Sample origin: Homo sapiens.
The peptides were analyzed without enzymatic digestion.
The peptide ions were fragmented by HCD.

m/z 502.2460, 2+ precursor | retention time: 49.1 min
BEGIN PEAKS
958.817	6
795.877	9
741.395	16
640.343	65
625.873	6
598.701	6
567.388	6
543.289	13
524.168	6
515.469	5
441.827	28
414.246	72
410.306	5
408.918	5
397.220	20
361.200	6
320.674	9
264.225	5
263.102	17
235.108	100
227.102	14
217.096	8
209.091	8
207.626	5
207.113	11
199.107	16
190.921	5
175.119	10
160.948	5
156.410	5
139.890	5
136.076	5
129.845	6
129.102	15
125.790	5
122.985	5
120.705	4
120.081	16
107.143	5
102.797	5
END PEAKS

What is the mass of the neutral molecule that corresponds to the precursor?
1002.477 Da, found by subtracting 1.00728 from the m/z and multiplying the difference by 2.

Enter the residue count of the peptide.
Residue count: 9.

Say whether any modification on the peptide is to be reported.
No, there is none to report.

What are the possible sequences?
{"DFTPEPAAR": 0.99}

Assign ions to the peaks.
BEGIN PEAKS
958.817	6 none
795.877	9 none
741.395	16 y7
640.343	65 y6
625.873	6 none
598.701	6 none
567.388	6 none
543.289	13 y5
524.168	6 none
515.469	5 none
441.827	28 none
414.246	72 y4
410.306	5 none
408.918	5 none
397.220	20 y4-NH3
361.200	6 none
320.674	9 y6 2+
264.225	5 none
263.102	17 b2
235.108	100 a2
227.102	14 internal PE
217.096	8 none
209.091	8 internal PE-H2O
207.626	5 y4 2+
207.113	11 none
199.107	16 internal TP
190.921	5 none
175.119	10 y1
160.948	5 none
156.410	5 none
139.890	5 none
136.076	5 none
129.845	6 none
129.102	15 none
125.790	5 none
122.985	5 none
120.705	4 none
120.081	16 imm(F)
107.143	5 none
102.797	5 none
END PEAKS

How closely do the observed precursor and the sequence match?
The computed m/z is 502.2458; the error is therefore +0.4 ppm.